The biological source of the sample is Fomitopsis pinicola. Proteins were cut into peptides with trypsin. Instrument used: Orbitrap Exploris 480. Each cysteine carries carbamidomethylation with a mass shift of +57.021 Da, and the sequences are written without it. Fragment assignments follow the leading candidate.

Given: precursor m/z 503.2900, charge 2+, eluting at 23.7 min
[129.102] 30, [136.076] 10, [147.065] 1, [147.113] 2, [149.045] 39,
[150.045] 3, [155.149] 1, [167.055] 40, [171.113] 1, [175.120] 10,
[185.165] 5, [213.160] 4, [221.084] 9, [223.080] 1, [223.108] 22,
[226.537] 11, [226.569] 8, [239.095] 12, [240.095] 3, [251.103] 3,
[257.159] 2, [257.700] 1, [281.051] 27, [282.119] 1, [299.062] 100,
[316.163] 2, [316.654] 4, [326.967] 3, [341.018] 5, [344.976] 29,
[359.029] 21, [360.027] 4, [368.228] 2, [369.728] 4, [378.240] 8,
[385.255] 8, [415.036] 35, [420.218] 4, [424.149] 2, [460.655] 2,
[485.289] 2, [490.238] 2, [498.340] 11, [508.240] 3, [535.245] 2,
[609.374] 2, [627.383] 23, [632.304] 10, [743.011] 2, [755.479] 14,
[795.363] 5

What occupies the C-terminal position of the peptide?
Arginine, R.

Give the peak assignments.
| m/z | ion |
|---|---|
| 627.38 | y5 |
| 223.11 | a2 |
| 755.48 | y6 |
| 498.34 | y4 |
| 136.08 | immonium Y |
| 175.12 | y1 |
| 385.26 | y3 |
| 378.24 | y6 2+ |
| 369.73 | y6-NH3 2+ |
| 251.10 | b2 |
| 508.24 | b4 |
| 368.23 | y3-NH3 |
| 609.37 | y5-H2O |

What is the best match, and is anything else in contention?
SYKELPIR - 99%
Further peaks fit a co-eluting peptide: VIYPDGSTR (2+), giving b2 213.16, y4 420.22, y5 535.25, y6 632.30, y7 795.36